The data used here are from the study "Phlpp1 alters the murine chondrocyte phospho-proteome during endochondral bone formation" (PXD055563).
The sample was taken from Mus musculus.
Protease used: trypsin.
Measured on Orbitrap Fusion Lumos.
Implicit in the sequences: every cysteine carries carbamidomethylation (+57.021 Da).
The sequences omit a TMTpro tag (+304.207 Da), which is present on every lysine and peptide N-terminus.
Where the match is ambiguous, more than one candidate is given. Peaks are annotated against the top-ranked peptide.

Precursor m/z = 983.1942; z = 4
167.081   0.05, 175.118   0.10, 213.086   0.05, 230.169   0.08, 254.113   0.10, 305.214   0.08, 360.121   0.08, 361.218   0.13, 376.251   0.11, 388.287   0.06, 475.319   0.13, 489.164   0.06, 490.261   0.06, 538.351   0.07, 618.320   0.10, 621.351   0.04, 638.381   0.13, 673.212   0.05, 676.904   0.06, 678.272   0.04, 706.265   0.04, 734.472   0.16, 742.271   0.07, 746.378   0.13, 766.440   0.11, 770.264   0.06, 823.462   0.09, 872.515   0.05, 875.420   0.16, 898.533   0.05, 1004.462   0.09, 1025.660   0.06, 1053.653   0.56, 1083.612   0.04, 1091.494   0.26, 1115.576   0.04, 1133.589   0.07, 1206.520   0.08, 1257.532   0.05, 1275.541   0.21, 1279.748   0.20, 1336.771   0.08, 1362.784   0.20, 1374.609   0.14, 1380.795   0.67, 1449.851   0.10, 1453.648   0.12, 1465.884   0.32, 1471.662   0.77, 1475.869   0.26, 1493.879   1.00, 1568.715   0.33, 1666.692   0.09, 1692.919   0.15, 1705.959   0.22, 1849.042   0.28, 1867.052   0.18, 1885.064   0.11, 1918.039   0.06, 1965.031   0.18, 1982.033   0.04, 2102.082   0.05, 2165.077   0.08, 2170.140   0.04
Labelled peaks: [(175.118, "y1"), (213.086, "internal-PD"), (305.214, "intact tag"), (360.121, "internal-PDM[+15.9949]"), (361.218, "y3"), (489.164, "internal-PDM[+15.9949]E"), (490.261, "y4"), (618.320, "y5"), (621.351, "b3"), (746.378, "y6"), (875.420, "y7"), (1004.462, "y8"), (1025.660, "a4"), (1053.653, "b4"), (1091.494, "y9"), (1206.520, "y10"), (1275.541, "y11-98"), (1279.748, "b6"), (1362.784, "b7-18"), (1374.609, "y12-98"), (1380.795, "b7"), (1465.884, "a8"), (1471.662, "y13-98"), (1475.869, "b8-18"), (1493.879, "b8"), (1568.715, "y14-98"), (1666.692, "y14"), (1705.959, "b10"), (1918.039, "b12-64"), (1982.033, "b12")]
Assignment: NTTKPETIPDM[+15.9949]EDS[+79.9663]PPVS[+79.9663]DSEEQQESVR (prob. 0.99)
Chemical formula: C144[13C]14H257N37[15N]4O68P2S
Calculated mass: 3928.7460 Da
Precursor error: +0.4 ppm
Share of listed intensity explained: 68%
Bond coverage: 17 of 27
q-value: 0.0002
Source protein: Death-inducer obliterator 1 (Dido1, Q8C9B9)
Residues: 789-816
Taxon: Mus musculus
Precursor neutral mass: 3928.748 Da
Order not fixed by the main ion series: N1-T3, P5-E6, P9-D10, M11-E12, D13-S14, P15-S18, S26-V27